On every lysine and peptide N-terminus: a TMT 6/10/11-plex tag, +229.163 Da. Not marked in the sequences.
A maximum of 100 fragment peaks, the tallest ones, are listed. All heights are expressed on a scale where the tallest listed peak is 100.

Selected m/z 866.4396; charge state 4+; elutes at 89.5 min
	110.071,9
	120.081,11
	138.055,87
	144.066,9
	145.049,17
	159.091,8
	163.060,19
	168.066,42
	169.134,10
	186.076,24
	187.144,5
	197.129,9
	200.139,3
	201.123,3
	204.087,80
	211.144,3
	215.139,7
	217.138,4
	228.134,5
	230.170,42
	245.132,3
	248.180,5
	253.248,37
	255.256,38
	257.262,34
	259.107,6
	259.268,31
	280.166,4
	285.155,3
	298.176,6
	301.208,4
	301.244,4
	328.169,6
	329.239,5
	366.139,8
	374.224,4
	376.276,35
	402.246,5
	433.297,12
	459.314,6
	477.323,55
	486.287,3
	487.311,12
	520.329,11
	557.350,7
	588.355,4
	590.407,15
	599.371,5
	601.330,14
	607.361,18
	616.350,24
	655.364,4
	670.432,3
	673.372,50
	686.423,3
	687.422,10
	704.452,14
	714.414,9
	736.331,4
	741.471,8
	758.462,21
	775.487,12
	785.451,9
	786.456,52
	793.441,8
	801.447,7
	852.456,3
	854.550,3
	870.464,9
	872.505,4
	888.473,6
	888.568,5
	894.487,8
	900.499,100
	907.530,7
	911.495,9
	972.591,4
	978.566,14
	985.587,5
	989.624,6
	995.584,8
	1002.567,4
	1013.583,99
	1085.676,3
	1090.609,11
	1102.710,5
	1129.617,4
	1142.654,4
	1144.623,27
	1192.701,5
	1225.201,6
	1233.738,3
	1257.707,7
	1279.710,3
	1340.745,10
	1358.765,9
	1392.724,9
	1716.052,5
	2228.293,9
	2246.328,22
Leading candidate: SGLEGLNLMLTLAN(+1216.42)ITK 0.90
Modifications: an N-glycan of composition HexNAc2Hex5 on N14
Formula: C140[13C]8H254N24[15N]2O64S
Error: -1.6 ppm
Share of listed intensity explained: 66%
Cleavages seen: 15 of 16
Organism: Pisum sativum
Observed mass: 3461.729 Da
Residues the ladder does not order: S1-G2
Peak annotations: 138.055 [HexNAc fragment]; 144.066 [HexNAc fragment]; 168.066 [HexNAc-2H2O]; 186.076 [HexNAc-H2O]; 187.144 [int. LT-CO]; 197.129 [int. LT-H2O]; 200.139 [int. LN-CO]; 204.087 [HexNAc]; 215.139 [int. LT]; 217.138 [int. LM-CO]; 228.134 [int. LN]; 230.170 [whole tag]; 245.132 [int. LM]; 285.155 [int. GLN]; 366.139 [HexHexNAc]; 374.224 [b2+]; 376.276 [y1+]; 459.314 [a3+]; 477.323 [y2+]; 487.311 [b3+]; 588.355 [a4+]; 590.407 [y3+]; 616.350 [b4+]; 655.364 [b5-H2O+]; 673.372 [b5+]; 687.422 [y4-NH3+]; 704.452 [y4+]; 758.462 [y5-NH3+]; 775.487 [y5+]; 786.456 [b6+]; 872.505 [a7+]; 888.568 [y6+]; 900.499 [b7+]; 972.591 [y7-NH3+]; 985.587 [a8+]; 989.624 [y7+]; 1013.583 [b8+]; 1085.676 [y8-NH3+]; 1102.710 [y8+]; 1144.623 [b9+]; 1225.201 [Y1++]; 1233.738 [y9+]; 1257.707 [b10+]; 1340.745 [b11-H2O+]; 1358.765 [b11+]; 2246.328 [Y0+]

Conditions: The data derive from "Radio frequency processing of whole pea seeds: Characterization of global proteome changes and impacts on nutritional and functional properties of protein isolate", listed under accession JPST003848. The sample derives from Lathyrus oleraceus subsp. oleraceus. Recorded for this sample: material: seed protein isolate. Proteins were proteolysed with trypsin. The mass spectrometer used for acquisition was Q Exactive.